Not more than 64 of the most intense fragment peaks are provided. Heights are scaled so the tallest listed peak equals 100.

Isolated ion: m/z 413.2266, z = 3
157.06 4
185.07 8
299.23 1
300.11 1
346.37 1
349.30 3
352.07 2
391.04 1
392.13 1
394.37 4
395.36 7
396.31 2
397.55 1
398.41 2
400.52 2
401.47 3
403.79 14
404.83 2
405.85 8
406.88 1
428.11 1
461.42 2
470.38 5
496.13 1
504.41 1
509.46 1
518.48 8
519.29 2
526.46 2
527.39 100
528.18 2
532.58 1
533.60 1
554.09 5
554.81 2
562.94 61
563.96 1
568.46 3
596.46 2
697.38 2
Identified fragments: 185.07 (b2), 349.30 (y6++), 405.85 (y7++), 470.38 (y8++), 527.39 (y9++), 562.94 (y10++), 697.38 (y6)
Assignment: IANELTANHVR
Confidence: confident
Mods: none
Chemical formula: C52H88N18O17
Monoisotopic mass: 1236.6575 Da
Mass error: +0.4 ppm
Explained intensity: 68%
Protein: Threonine--tRNA ligase (thrS, A0A1M6AUL9)
Residues: 523-533
Protein's organism: Butyrivibrio fibrisolvens
Precursor neutral mass: 1236.658 Da

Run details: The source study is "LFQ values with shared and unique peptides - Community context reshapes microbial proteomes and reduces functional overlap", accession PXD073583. Conditions of this sample: medium: YCFA medium. The proteins were cleaved with trypsin. Fragmentation by CID. Expect fragment mass errors of up to 0.5 m/z.